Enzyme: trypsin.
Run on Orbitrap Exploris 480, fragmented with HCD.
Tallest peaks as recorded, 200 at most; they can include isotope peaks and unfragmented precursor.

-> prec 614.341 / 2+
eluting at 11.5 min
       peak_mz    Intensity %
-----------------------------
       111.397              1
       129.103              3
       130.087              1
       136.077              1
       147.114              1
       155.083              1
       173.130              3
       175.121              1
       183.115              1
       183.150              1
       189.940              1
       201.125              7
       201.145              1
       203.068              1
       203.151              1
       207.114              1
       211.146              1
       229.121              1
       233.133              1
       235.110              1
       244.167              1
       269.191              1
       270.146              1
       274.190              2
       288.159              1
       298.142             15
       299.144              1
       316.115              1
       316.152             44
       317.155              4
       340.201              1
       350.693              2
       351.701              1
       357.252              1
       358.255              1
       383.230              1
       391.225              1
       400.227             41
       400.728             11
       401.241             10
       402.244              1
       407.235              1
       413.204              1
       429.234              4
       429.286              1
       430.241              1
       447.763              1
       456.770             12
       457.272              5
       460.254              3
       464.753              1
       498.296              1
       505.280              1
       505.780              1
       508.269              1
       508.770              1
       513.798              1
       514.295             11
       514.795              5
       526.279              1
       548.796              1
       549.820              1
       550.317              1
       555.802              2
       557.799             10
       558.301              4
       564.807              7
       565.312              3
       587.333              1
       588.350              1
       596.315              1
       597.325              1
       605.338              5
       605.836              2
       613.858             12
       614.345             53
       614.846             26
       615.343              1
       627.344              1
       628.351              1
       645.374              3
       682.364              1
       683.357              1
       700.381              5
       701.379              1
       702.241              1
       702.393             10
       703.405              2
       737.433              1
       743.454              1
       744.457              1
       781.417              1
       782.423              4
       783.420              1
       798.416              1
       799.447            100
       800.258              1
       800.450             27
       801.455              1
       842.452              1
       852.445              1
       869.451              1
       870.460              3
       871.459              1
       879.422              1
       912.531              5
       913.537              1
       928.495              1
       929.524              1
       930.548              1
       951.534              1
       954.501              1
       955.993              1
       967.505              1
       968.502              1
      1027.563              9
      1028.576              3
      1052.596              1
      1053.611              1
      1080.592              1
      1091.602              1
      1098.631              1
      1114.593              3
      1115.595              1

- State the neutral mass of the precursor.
  By the relation M = (m/z − 1.00728) × 2, M is 1226.667 Da.

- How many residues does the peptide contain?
  A total of 12 residues.

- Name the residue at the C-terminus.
  The residue is valine (V).

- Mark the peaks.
  y(2) at 274.19 | y(4) at 460.25 | y(5) at 588.35 | y(6) at 645.37 | y(7) at 702.39 | y(8) at 799.45 | y(8)++ at 400.23 | y(9) at 912.53 | y(9)++ at 456.77 | y(10) at 1027.56 | y(11) at 1114.59 | y(11)++ at 557.80 | b(2) at 201.13 | b(3) at 316.15 | b(4) at 429.23 | b(10) at 954.50 | b(11)++ at 555.80 | y(6)-NH3 at 628.35 | y(8)-NH3 at 782.42 | y(8)-H2O++ at 391.23 | y(9)-H2O++ at 447.76 | y(10)-H2O++ at 505.28 | y(11)-H2O++ at 548.80 | b(2)-H2O at 183.12 | b(3)-H2O at 298.14 | a(2) at 173.13 | a(3) at 288.16 | a(4) at 401.24 | precursor-H2O++ at 605.34 | precursor++ at 614.35 | int PG at 155.08 | int LP-CO at 183.15 | int SD at 203.07 | int LP at 211.15 | int DL at 229.12 | int PGGK at 340.20 | int SDLP at 413.20 | b(3)-H2O iso1 at 299.14 | b(3) iso1 at 317.16 | y(8)++ iso1 at 400.73 | a(4) iso1 at 402.24 | b(4) iso1 at 430.24 | y(9)++ iso1 at 457.27 | y(10)-H2O++ iso1 at 505.78 | y(11)++ iso1 at 558.30 | precursor-H2O++ iso1 at 605.84 | precursor++ iso1 at 614.85 | precursor++ iso2 at 615.34 | y(8)-NH3 iso1 at 783.42 | y(8) iso1 at 800.45 | y(8) iso2 at 801.46 | y(9) iso1 at 913.54 | y(10) iso1 at 1028.58 | y(11) iso1 at 1115.60

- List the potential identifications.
  LSDLPGGKGERV 0.99

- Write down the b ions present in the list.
  b2, b3, b4, b10 and b11.

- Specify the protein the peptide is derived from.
  ATP phosphoribosyltransferase (hisG, A0A8S0X069), residues 242 to 253.

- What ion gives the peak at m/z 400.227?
  The ion at m/z 400.227 is y(8)++, corresponding to the last 8 residues (PGGKGERV), charge 2+.

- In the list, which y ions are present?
  y2, y4, y5, y6, y7, y8, y9, y10 and y11.